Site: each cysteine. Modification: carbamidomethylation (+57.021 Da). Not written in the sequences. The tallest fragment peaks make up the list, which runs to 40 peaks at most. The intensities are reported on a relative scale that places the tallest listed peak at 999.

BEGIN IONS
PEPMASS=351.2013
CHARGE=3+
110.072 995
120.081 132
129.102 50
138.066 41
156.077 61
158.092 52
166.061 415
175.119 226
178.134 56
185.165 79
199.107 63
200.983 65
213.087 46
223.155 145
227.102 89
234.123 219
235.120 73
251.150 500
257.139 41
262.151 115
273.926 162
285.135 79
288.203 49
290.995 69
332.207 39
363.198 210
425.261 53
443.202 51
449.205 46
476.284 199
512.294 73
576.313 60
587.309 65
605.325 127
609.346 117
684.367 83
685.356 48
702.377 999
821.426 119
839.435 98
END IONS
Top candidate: VIHPELTSR
Est. probability: 99%
Modified residues: none
Theoretical neutral mass: 1050.5822 Da
Matched intensity: 71%
Bond coverage: 7 of 8
Order not fixed by the main ion series: V1-I2
Fragment assignments: y6 at 702.377; immonium H at 110.072; internal IH at 251.150; y1 at 175.119; y3 at 363.198; y4 at 476.284; internal IH-28 at 223.155; y5 at 605.325; y7-18 at 821.426; y2 at 262.151; y7 at 839.435; internal PE at 227.102; y6-18 at 684.367; a2 at 185.165; internal HP at 235.120; y5-18 at 587.309; internal PE-28 at 199.107; b5 at 576.313; y1-17 at 158.092; y6-17 at 685.356; b3-18 at 332.207

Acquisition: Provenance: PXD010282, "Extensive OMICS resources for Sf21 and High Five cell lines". Species in the dataset: Spodoptera frugiperda and Trichoplusia ni. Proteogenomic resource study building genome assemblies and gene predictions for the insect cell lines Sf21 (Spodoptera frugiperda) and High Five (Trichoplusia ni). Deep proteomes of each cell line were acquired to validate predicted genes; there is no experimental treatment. Experimental condition: strain: Sf21; material: cells; extract: tryptic peptides, high pH reversed-phase prefractionated; method: MaxQuant Andromeda peak list, HCD FTMS. The peptides result from digestion with trypsin. These are deconvoluted peaks, so an ion of higher charge, the precursor included, can appear at its 1+ m/z.